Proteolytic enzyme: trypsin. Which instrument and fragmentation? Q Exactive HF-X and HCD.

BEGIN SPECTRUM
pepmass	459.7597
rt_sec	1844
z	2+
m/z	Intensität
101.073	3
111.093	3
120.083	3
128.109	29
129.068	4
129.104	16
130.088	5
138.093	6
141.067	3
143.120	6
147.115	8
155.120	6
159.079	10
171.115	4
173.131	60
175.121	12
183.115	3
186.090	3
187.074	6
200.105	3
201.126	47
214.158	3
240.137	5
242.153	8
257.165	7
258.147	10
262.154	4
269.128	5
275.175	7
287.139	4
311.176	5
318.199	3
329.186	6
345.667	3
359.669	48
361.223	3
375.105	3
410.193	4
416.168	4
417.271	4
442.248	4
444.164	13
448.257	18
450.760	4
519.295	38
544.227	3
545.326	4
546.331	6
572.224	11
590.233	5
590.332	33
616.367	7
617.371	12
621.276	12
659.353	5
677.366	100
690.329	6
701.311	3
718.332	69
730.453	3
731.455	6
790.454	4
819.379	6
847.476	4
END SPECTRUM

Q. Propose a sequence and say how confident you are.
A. AGISAASVSR
Confidence: 0.99
Lower-ranked matches: n/a

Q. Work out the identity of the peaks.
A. 677.37 = y_7, 519.30 = y_5, 590.33 = y_6, 448.26 = y_4, 175.12 = y_1, 258.15 = internal GIS, 242.15 = b_3, 329.19 = b_4, 659.35 = y_7-18, 240.14 = internal GIS-18, 311.18 = b_4-18, 129.07 = b_2, 847.48 = y_9, 790.45 = y_8, 262.15 = y_2, 361.22 = y_3, 101.07 = a_2, 214.16 = a_3